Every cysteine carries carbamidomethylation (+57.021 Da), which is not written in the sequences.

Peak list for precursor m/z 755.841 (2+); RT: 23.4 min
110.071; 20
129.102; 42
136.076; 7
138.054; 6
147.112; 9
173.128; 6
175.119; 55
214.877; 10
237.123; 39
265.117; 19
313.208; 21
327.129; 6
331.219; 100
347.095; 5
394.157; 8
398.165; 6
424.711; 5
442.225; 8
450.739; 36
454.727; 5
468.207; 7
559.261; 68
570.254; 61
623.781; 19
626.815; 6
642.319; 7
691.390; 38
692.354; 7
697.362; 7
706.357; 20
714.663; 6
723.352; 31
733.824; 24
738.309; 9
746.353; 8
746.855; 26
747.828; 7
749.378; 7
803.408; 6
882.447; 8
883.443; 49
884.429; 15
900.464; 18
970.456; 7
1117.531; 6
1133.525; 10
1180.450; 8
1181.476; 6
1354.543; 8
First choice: TYEGCPPPYDRR (very high, 99%)
Molecular formula: C65H95N19O21S; Theoretical neutral mass: 1509.6671 Da; Intensity explained: 61%; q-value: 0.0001; From protein: Large ribosomal subunit protein uL13 (100118263, A0A7M7LRT6); Taxon: Nasonia vitripennis; Neutral mass: 1509.667 Da
Marked peaks: 136.076 immonium Y, 175.119 y1, 237.123 a2, 265.117 b2, 313.208 y2-H2O, 331.219 y2, 394.157 b3, 442.225 y7-NH3^2+, 450.739 y7^2+, 559.261 y9^2+, 570.254 PPPYD internal, 623.781 y10^2+, 706.357 y5, 803.408 y6, 882.447 y7-H2O, 883.443 y7-NH3, 900.464 y7, 1117.531 y9, 1180.450 b10

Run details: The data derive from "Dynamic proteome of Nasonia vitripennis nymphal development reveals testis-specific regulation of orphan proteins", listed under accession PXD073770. The biological material was derived from Nasonia vitripennis. The protein sample was treated with trypsin for digestion. Mass spectrometer: Q Exactive HF.